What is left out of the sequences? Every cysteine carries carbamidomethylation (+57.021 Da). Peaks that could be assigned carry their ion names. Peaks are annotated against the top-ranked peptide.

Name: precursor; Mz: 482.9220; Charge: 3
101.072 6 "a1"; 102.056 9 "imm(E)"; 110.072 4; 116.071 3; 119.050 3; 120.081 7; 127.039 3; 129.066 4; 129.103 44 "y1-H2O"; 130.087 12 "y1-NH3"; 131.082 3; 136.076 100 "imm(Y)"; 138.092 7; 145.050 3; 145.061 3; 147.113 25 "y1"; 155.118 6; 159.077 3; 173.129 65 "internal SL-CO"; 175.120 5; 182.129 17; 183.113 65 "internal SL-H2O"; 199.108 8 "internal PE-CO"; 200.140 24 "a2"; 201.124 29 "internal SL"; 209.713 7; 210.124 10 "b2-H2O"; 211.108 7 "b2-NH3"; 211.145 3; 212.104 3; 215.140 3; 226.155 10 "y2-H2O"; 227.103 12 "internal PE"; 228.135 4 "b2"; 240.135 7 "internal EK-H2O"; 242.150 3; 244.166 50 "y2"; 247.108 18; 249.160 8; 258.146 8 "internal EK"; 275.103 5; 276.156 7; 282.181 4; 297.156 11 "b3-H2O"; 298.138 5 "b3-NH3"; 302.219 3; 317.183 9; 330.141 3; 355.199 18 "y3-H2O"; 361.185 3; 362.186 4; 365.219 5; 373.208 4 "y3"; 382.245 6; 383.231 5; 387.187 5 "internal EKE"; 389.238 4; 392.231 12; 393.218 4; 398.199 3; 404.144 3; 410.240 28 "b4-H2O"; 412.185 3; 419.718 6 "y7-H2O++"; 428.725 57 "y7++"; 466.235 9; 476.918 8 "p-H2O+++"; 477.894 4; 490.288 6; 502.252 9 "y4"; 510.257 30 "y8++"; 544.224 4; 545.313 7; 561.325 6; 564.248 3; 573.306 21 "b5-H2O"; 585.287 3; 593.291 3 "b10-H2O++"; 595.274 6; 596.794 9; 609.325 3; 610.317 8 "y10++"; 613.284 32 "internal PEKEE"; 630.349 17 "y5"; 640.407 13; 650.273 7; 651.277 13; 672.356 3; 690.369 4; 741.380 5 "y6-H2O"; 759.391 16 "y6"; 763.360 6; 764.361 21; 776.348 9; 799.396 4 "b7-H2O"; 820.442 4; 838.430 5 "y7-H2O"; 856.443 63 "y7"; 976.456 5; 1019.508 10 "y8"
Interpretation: QVSLYPEKEEPK [firm, 99%]
Elemental formula: C65H103N15O22
Calculated mass: 1445.7402 Da
Intensity explained: 72%
Bond coverage: 9 of 11
Residues whose order the peaks leave open: Q1-V2, S3-L4

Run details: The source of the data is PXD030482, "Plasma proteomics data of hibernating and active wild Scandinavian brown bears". Sample species: Ursus arctos arctos. The sample: material: blood plasma (EDTA); extract: 50K MWCO filter permeate. The digest was prepared with trypsin. Fragmentation: HCD; instrument: Q Exactive HF.